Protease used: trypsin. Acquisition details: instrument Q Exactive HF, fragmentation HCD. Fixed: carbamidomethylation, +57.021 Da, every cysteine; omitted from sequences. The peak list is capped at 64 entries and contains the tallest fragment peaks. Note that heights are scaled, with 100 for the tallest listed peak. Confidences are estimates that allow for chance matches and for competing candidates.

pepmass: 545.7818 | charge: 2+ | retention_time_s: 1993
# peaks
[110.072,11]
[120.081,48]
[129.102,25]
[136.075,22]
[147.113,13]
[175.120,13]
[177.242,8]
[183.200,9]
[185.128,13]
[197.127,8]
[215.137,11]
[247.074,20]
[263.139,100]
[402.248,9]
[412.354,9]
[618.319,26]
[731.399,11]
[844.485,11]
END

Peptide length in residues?
Peptide length = 9 residues.

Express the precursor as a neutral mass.
Multiplying (m/z − 1.00728) by 2 gives a neutral mass of 1089.549 Da.

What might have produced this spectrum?
1) MDLLSELNR, probability 0.99

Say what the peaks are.
mz,ion
618.319,y5
247.074,b2
175.120,y1
731.399,y6
844.485,y7
402.248,y3

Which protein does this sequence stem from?
PCI domain-containing protein (H312_01684, A0A059F1Q6), residues 1 to 9.